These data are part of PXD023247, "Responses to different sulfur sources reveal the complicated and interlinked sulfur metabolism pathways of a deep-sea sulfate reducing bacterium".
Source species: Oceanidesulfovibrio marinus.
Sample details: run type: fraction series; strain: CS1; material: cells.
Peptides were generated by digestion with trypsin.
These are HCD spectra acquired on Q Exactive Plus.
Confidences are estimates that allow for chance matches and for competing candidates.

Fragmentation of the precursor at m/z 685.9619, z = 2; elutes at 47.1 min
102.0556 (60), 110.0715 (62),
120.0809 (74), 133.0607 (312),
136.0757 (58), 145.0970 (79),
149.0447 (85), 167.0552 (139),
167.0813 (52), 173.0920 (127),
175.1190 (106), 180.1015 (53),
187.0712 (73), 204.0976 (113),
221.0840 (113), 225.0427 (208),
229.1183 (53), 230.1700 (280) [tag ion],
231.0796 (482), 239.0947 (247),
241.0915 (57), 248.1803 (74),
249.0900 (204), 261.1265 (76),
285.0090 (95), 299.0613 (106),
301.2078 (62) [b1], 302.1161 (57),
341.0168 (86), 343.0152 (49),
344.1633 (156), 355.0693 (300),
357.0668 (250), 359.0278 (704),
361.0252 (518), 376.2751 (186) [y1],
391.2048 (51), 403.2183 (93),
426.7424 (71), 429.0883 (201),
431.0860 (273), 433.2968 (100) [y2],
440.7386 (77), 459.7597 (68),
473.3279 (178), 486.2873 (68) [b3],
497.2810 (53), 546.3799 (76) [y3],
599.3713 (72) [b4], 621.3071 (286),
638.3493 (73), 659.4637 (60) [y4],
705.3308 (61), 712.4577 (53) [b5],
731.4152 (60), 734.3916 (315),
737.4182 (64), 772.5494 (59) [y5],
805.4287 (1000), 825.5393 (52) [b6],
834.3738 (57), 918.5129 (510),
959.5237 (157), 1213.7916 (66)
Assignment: [TMT6plex]-AANIILLGK[TMT6plex] (strong, 90%)
PTMs: a TMT 6/10/11-plex tag on the N-terminus and a TMT 6/10/11-plex tag on K9 | Chemical formula: C58[13C]8H117N13[15N]2O15 | Calculated monoisotopic mass: 1369.9063 Da | Precursor mass error: +2.2 ppm | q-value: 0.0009 | Residues whose order the peaks leave open: A2-N3